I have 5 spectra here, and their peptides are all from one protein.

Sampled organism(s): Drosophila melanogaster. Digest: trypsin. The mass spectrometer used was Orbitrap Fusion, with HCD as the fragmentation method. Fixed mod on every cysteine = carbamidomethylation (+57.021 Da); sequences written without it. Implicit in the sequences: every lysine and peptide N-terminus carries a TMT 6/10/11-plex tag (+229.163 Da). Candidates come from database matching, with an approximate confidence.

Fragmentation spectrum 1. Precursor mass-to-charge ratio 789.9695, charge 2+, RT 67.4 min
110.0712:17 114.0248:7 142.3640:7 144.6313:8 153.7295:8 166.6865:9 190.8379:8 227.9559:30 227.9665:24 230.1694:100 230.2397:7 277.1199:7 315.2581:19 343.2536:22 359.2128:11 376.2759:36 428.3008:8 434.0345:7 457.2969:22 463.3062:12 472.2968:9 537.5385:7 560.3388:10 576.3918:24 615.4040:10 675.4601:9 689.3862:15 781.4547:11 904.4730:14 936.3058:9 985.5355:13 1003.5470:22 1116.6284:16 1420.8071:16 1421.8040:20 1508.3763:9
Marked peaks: cleaved tag at 230.1694, a1 at 315.2581, b1 at 343.2536, y1 at 376.2759, b2 at 457.2969, y2 at 463.3062, a3 at 560.3388, y3 at 576.3918, y4 at 675.4601, b4 at 689.3862, prec-NH3++ at 781.4547, b6 at 904.4730, b7-H2O at 985.5355, b7 at 1003.5470, b8 at 1116.6284
Assignment: LNMTNTVLSK
Confidence: near certain

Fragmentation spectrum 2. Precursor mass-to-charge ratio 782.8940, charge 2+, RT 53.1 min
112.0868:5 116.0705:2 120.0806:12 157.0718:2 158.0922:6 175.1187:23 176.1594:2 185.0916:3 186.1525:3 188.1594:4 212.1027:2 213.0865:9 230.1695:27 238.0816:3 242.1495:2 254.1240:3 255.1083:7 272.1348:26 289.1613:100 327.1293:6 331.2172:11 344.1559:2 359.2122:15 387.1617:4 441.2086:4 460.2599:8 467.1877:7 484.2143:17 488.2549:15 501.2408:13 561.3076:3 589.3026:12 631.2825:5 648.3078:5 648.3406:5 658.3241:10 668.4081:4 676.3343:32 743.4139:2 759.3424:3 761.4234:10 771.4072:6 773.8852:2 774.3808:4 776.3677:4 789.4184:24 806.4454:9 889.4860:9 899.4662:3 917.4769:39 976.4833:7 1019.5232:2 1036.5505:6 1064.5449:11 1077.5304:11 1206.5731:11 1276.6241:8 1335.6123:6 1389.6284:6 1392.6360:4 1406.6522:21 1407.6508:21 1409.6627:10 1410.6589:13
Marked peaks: immonium R-NH3 at 112.0868, immonium F at 120.0806, y1-NH3 at 158.0922, y1 at 175.1187, internal-PD-CO at 185.0916, internal-PD at 213.0865, cleaved tag at 230.1695, internal-LQ at 242.1495, y2-NH3 at 272.1348, y2 at 289.1613, internal-PDN at 327.1293, a1 at 331.2172, b1 at 359.2122, y3-NH3 at 387.1617, a2 at 460.2599, y4-NH3 at 484.2143, b2 at 488.2549, y4 at 501.2408, a3 at 561.3076, b3 at 589.3026, y5-NH3 at 631.2825, y5 at 648.3078, a4 at 648.3406, b4-H2O at 658.3241, b4 at 676.3343, y6-NH3 at 759.3424, a5 at 761.4234, b5-H2O at 771.4072, prec-H2O++ at 773.8852, prec-NH3++ at 774.3808, y6 at 776.3677, b5 at 789.4184, a6 at 889.4860, b6-H2O at 899.4662, b6 at 917.4769, y8 at 976.4833, a7 at 1036.5505, b7 at 1064.5449, y9 at 1077.5304, y10 at 1206.5731, b9 at 1276.6241
Assignment: EETSLQFPDNR
Confidence: near certain

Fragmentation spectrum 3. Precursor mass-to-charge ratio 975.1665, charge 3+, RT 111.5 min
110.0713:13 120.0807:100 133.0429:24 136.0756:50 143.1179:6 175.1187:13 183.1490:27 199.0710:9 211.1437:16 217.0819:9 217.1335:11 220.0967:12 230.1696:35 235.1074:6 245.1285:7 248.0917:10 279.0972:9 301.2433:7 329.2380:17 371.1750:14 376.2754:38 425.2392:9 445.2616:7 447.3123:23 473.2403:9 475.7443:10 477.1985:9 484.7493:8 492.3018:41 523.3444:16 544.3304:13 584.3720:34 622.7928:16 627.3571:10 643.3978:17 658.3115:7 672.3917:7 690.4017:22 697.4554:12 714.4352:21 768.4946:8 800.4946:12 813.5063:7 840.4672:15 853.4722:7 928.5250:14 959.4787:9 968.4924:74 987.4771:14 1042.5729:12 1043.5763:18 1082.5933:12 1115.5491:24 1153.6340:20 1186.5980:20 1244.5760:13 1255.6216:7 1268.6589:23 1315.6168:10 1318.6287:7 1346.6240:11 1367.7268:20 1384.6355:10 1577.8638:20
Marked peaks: immonium H at 110.0713, immonium F at 120.0807, immonium C(cam) at 133.0429, immonium Y at 136.0756, y1 at 175.1187, internal-PI-CO at 183.1490, internal-PI at 211.1437, cleaved tag at 230.1696, internal-YD at 279.0972, a1 at 301.2433, b1 at 329.2380, internal-CPI at 371.1750, internal-PIVD at 425.2392, internal-PTYD at 477.1985, b2 at 492.3018, y5 at 627.3571, b4-H2O at 672.3917, b4 at 690.4017, y7 at 840.4672, b5 at 853.4722, b6 at 968.4924, y9 at 1082.5933, y10 at 1153.6340, b8 at 1186.5980, y11 at 1268.6589, a9 at 1318.6287, b9 at 1346.6240, y12 at 1367.7268, y14 at 1577.8638
Assignment: VYPTYDFACPIVDAIENVTHTLR
Confidence: near certain

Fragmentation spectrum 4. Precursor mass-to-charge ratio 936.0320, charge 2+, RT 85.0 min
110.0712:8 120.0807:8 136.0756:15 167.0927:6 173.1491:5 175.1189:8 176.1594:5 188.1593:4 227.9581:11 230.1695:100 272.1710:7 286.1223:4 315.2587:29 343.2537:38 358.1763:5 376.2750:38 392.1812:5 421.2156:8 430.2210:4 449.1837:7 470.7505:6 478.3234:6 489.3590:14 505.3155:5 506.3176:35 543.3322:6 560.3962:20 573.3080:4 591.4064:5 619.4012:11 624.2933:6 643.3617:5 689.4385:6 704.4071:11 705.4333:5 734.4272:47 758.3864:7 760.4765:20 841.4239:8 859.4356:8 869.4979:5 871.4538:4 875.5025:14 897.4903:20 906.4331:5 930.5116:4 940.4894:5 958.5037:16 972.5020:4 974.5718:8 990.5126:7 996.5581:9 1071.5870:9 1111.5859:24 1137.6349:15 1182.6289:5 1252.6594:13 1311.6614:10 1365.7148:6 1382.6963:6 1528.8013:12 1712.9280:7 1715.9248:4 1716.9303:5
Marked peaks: immonium Y at 136.0756, cleaved tag at 230.1695, a1 at 315.2587, b1 at 343.2537, y1 at 376.2750, internal-YID at 392.1812, a2 at 478.3234, y2 at 489.3590, b2 at 506.3176, y3 at 560.3962, a3 at 591.4064, b3 at 619.4012, y4 at 689.4385, b4 at 734.4272, y5 at 760.4765, a5 at 869.4979, y6 at 875.5025, b5 at 897.4903, y7 at 974.5718, b6 at 996.5581, b7 at 1111.5859, y8 at 1137.6349, b8 at 1182.6289, y9 at 1252.6594, b9 at 1311.6614, b10 at 1382.6963, y11 at 1528.8013
Assignment: IYIDYVDAEALK
Confidence: near certain

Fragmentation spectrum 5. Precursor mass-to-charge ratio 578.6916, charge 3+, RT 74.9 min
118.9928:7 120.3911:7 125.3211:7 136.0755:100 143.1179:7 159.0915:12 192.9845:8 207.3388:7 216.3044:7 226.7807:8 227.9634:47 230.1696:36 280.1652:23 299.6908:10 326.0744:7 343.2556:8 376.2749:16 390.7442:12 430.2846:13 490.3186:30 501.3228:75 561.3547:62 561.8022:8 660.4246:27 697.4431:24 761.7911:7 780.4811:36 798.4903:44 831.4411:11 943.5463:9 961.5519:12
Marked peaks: immonium Y at 136.0755, cleaved tag at 230.1696, y1 at 376.2749, b2 at 430.2846, y2 at 490.3186, b3 at 501.3228, y3 at 561.3547, y4 at 660.4246, b5 at 697.4431, b6-H2O at 780.4811, b6 at 798.4903, b7-H2O at 943.5463, b7 at 961.5519
Assignment: SIAPVTYLVANK
Confidence: near certain

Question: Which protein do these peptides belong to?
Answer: Bifunctional glutamate/proline--tRNA ligase (GluProRS, P28668).